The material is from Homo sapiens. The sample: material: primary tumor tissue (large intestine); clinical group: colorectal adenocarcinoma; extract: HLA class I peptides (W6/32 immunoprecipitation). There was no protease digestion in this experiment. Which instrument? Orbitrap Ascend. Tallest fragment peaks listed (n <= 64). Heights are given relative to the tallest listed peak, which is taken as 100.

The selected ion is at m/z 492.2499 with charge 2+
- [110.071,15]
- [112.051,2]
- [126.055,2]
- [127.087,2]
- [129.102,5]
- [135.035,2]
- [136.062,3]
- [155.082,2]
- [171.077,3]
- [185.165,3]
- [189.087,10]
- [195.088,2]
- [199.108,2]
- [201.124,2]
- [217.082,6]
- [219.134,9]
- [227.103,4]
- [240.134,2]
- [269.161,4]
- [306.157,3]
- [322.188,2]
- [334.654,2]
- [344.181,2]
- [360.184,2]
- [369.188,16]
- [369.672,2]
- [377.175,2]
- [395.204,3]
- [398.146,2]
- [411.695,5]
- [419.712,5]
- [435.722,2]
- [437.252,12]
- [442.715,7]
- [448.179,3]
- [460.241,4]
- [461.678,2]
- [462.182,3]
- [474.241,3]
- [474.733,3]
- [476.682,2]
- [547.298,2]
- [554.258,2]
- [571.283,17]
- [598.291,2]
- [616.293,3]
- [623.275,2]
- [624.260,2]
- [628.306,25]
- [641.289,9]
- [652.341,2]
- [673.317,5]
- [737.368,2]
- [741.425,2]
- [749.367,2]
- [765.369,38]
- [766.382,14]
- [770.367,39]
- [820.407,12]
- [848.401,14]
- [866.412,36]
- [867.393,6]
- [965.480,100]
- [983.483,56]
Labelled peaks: 765.369 is b7, 866.412 is b8, 628.306 is b6, 571.283 is b5, 110.071 is immonium H, 848.401 is b8-18, 219.134 is y2, 395.204 is y4-18, 737.368 is a7, 201.124 is y2-18, 554.258 is b5-17
Possible peptides:
1. REAVDGHTV | high
PTMs: none; Molecular formula: C40H66N14O15; Theoretical neutral mass: 982.4832 Da; Mass error: +2.1 ppm; Matched intensity: 29%; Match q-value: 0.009; From protein: TNF receptor-associated factor 5 (TRAF5, O00463); Neutral mass: 982.485 Da; Residues whose order the peaks leave open: R1-D5